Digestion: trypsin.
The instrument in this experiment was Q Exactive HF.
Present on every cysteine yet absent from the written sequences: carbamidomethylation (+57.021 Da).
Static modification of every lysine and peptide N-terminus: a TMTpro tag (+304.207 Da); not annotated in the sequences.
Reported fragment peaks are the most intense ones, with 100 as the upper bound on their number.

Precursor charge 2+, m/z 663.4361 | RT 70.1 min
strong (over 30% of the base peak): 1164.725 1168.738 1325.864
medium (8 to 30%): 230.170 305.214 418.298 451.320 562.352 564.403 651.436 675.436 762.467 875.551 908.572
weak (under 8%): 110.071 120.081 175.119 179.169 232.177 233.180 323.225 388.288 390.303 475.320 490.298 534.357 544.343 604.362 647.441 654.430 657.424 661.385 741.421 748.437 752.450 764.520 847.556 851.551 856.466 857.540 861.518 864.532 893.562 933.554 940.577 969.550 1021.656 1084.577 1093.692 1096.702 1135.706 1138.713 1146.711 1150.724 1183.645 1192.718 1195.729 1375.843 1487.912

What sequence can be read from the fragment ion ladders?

The precursor is at m/z 663.4361, its charge is 2+, and its neutral mass is 1324.858 Da.

y series | from C-terminus | start H2O + H+ (19.018):
y1 451.320: +432.302 = K(+304.21)
y2 564.403: +113.083 = L/I
y3 651.436: +87.033 = S
y4 764.520: +113.084 = L/I
y5 851.551: +87.031 = S
y6 908.572: +57.021 = G
Mass difference, last y ion to MH+: 417.29 = L/I with the terminal +304.21

b ladder from the N-terminus, baseline proton = 1.007:
b1 418.298: +417.291 = L/I with the terminal +304.21
b2 475.320: +57.022 = G
b3 562.352: +87.032 = S
b4 675.436: +113.084 = L/I
b5 762.467: +87.031 = S
b6 875.551: +113.084 = L/I
The gap from the last b ion to the whole peptide (MH+, less water) is 432.30, which corresponds to K(+304.21)

Peptide matched to the spectrum: LGSLSLK, computed mass 1324.858 Da. The masses do not tell L from I, so that choice is not read from the ladders.

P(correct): 90%
Also possible: LGSISLK, probability 5%
What each peak is for the first candidate: 305.21 [whole tag]; 390.30 [a1]; 418.30 [b1]; 451.32 [y1]; 475.32 [b2]; 534.36 [a3]; 544.34 [b3-H2O]; 562.35 [b3]; 564.40 [y2]; 647.44 [a4]; 651.44 [y3]; 654.43 [precursor-H2O^2]; 657.42 [b4-H2O]; 675.44 [b4]; 762.47 [b5]; 764.52 [y4]; 847.56 [a6]; 851.55 [y5]; 857.54 [b6-H2O]; 875.55 [b6]; 908.57 [y6]; 1325.86 [precursor]